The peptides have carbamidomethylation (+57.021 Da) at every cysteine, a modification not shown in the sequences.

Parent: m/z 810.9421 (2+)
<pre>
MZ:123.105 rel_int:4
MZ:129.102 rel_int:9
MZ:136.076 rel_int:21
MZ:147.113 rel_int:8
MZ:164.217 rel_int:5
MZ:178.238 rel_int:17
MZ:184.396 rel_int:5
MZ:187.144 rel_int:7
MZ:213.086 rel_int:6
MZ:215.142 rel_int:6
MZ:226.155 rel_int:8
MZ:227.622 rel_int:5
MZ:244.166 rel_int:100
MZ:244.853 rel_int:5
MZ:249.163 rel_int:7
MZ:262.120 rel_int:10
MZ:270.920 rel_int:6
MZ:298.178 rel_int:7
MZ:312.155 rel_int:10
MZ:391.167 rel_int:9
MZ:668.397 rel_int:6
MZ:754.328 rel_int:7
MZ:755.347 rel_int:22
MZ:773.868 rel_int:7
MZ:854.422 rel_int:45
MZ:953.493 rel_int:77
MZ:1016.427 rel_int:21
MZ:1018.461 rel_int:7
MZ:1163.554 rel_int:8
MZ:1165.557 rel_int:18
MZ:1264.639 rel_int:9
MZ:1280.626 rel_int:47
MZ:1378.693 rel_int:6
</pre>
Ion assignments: {"y1 +K": 147.113, "y2 +P": 244.166, "y6": 668.397, "b2 +NF": 262.120, "b3 +E": 391.167, "b6 +VHQ": 755.347, "b7 +V": 854.422, "b8 +V": 953.493, "b10 +PD": 1165.557, "b11 +V": 1264.639, "y1-H2O": 129.102, "y2-H2O": 226.155, "internal-PD": 213.086, "internal-VPD": 312.155}
Leading candidate: NFEVHQVVPDVIPK [confident, 99%]
Error: +1.5 ppm | Bond coverage: 9 of 13 | Protein match: Protein D2-like isoform X1 (LOC113503210, A0A7E5WJL8) | Location: 37-50

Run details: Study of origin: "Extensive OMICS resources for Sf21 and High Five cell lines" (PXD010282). Species listed for the study: Spodoptera frugiperda and Trichoplusia ni. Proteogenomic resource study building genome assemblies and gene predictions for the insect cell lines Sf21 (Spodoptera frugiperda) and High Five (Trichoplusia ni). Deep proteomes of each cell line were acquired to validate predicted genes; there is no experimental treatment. Enzyme: trypsin. Charge deconvolution was applied to those fragments whose charge was readable.